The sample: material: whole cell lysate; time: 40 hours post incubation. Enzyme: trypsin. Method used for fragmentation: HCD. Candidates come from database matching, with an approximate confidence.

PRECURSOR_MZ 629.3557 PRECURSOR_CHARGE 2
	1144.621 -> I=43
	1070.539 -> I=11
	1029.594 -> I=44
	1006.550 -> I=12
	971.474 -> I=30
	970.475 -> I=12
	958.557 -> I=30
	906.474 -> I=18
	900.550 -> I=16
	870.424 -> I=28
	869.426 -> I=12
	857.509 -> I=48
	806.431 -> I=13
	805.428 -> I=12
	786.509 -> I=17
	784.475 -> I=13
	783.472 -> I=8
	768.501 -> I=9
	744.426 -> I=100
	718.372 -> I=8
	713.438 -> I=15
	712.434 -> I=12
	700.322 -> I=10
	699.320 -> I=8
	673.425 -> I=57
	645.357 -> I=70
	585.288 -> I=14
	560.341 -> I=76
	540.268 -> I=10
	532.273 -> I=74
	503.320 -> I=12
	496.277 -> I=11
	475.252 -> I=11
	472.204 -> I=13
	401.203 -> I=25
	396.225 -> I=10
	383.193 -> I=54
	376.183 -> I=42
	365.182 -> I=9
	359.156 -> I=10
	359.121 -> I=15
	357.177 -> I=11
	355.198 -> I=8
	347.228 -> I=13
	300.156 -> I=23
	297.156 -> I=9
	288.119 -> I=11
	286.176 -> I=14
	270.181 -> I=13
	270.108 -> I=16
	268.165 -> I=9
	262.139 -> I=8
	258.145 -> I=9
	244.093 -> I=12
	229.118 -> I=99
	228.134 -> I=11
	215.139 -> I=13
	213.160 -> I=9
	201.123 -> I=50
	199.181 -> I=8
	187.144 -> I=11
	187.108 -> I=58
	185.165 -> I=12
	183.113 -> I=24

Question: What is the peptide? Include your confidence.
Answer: IDATIVIGVNDK
Chance of being right: 0.99

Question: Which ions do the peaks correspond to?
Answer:
185.165 int IV-CO
187.144 int TI-CO
201.123 a2
213.160 int IV
215.139 int TI
229.118 b2
262.139 y2
268.165 int ATI-H2O
270.108 int DAT-H2O
270.181 int VIG
286.176 int ATI
288.119 int DAT
300.156 b3
359.156 y3-NH3
376.183 y3
383.193 b4-H2O
401.203 b4
475.252 y4
496.277 b5-H2O
532.273 y5
645.357 y6
744.426 y7
857.509 y8
958.557 y9
1029.594 y10
1144.621 y11
Another precursor seems to contribute: LDENLIGGVTVK [z=2] - y3 347.228, b4 472.204, y5 503.320, y6 560.341, b5 585.288, y7 673.425, y8 786.509, y9 900.550